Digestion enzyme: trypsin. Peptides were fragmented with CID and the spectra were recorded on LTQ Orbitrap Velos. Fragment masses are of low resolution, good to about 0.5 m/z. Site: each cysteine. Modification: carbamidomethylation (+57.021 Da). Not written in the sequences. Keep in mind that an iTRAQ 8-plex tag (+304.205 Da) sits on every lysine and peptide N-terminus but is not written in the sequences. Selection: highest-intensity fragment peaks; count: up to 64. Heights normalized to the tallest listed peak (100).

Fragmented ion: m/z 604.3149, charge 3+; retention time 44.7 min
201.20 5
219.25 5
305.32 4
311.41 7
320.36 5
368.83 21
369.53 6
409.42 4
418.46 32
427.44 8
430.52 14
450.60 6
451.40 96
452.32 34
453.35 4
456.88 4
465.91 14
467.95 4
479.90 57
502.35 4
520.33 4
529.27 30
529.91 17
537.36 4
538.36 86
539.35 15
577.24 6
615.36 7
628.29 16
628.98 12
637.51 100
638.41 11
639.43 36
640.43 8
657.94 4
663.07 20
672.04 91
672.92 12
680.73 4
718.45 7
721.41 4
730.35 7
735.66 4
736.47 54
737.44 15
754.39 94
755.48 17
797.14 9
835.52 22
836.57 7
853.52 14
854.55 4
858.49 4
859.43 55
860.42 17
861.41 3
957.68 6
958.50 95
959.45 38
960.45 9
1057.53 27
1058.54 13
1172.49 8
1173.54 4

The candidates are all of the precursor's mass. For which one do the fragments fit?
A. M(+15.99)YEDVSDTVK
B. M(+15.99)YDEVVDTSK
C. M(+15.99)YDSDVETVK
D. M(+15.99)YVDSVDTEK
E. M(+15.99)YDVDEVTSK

Best fit: B
Matched b and y ions stand at 8 for A, 14 for B, 5 for C, 4 for D and 10 for E.

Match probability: 99%
Peak identities: 637.51 -> b8 2+ | 451.40 -> y1 | 958.50 -> b5 | 754.39 -> y4 | 672.04 -> b9-H2O 2+ | 538.36 -> y2 | 479.90 -> b5 2+ | 859.43 -> b4 | 736.47 -> y4-H2O | 959.45 -> b5 isotope | 639.43 -> y3 | 418.46 -> y5-H2O 2+ | 529.27 -> b6 2+ | 1057.53 -> b6 | 835.52 -> y5-H2O | 860.42 -> b4 isotope | 755.48 -> y4 isotope | 628.29 -> b8-H2O 2+ | 539.35 -> y2 isotope | 853.52 -> y5 | 430.52 -> b4 2+ | 1058.54 -> b6 isotope | 640.43 -> y3 isotope | 1172.49 -> b7 | 427.44 -> y5 2+ | 836.57 -> y5-H2O isotope | 615.36 -> b2 | 730.35 -> b3 | 320.36 -> y3 2+ | 854.55 -> y5 isotope | 1173.54 -> b7 isotope | 467.95 -> y6-H2O 2+